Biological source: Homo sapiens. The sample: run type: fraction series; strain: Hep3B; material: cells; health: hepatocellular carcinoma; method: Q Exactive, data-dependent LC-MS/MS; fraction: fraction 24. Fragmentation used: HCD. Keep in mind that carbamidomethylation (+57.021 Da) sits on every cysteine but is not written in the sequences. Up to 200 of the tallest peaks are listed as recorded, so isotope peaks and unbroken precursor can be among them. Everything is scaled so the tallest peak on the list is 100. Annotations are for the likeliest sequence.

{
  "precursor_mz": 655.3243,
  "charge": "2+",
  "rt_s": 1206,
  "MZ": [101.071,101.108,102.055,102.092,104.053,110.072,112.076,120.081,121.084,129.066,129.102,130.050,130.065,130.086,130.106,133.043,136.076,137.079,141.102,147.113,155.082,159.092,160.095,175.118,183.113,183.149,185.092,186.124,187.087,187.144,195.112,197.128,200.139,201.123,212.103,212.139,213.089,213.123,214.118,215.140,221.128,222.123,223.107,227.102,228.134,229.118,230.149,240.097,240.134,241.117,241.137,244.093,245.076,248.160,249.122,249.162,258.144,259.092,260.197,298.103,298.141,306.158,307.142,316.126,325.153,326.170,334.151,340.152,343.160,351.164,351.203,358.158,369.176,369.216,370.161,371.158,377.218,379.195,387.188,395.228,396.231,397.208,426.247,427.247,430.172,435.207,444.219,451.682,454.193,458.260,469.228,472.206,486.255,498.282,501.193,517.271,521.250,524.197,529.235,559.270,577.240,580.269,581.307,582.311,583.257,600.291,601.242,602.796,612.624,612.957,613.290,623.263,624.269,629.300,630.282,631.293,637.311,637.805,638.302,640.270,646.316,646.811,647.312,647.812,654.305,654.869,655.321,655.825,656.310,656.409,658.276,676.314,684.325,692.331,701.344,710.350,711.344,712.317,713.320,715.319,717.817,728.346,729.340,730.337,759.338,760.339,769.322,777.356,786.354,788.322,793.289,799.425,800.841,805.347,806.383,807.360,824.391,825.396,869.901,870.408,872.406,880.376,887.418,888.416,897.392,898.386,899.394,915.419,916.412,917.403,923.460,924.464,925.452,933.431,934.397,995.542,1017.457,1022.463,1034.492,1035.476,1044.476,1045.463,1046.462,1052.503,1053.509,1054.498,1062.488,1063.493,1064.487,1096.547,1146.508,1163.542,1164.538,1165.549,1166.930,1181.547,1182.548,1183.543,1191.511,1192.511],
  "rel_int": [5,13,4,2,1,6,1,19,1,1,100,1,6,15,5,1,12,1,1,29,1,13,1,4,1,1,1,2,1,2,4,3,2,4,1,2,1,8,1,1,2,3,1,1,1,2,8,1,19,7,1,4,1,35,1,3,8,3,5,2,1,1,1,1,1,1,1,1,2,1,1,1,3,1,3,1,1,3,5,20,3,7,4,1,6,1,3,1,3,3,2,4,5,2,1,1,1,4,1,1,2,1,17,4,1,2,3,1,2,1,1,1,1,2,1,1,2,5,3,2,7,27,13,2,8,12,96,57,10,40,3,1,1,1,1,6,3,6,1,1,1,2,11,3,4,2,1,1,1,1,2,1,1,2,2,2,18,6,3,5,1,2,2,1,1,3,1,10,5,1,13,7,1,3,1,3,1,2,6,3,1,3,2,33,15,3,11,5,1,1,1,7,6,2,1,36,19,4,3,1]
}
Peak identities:
147.113: y1 +K
248.160: y2 +T
395.228: y3 +F
581.307: y4 +W
710.350: y5 +E
824.391: y6 +N
923.460: y7 +V
1052.503: y8 +E
1181.547: y9 +E
258.144: b2 +KE
387.188: b3 +E
486.255: b4 +V
729.340: b6 +NE
915.419: b7 +W
1062.488: b8 +F
1163.542: b9 +T
129.102: y1-H2O
130.086: y1-NH3
377.218: y3-H2O
806.383: y6-H2O
807.360: y6-NH3
1034.492: y8-H2O
1035.476: y8-NH3
240.134: b2-H2O
241.117: b2-NH3
369.176: b3-H2O
370.161: b3-NH3
469.228: b4-NH3
712.317: b6-NH3
898.386: b7-NH3
1044.476: b8-H2O
1045.463: b8-NH3
1146.508: b9-NH3
101.108: a1
230.149: a2
458.260: a4
701.344: a6
646.316: parent-H2O++
646.811: parent-NH3++
655.321: parent++
186.124: int. VN-CO
201.123: int. EV-CO
214.118: int. VN
221.128: int. FT-CO
229.118: int. EV
244.093: int. NE
249.122: int. FT
259.092: int. EE
316.126: int. EW
325.153: int. EVN-H2O
340.152: int. EEV-H2O
343.160: int. EVN
358.158: int. EEV
430.172: int. NEW
472.206: int. EEVN
577.240: int. NEWF
102.055: imm E
120.081: imm F
159.092: imm W
121.084: imm F isotope
160.095: imm W isotope
241.137: b2-H2O isotope
249.162: y2 isotope
396.231: y3 isotope
582.311: y4 isotope
647.312: parent-NH3++ isotope
647.812: parent-NH3++ 2nd isotope
655.825: parent++ isotope
713.320: b6-NH3 isotope
730.337: b6 isotope
825.396: y6 isotope
899.394: b7-NH3 isotope
924.464: y7 isotope
1046.462: b8-NH3 isotope
1053.509: y8 isotope
1063.493: b8 isotope
1064.487: b8 2nd isotope
1164.538: b9 isotope
1165.549: b9 2nd isotope
1182.548: y9 isotope
1183.543: y9 2nd isotope
Proposed peptide: KEEVNEWFTK (very strong, 99%)
Modified residues: none; Chemical formula: C60H88N14O19; Calculated monoisotopic mass: 1308.6350 Da; Intensity explained: 73%; Bonds covered: 9 of 9; From protein: mRNA turnover protein 4 homolog (MRTO4, Q9UKD2); Species: Homo sapiens; Residues whose order the peaks leave open: none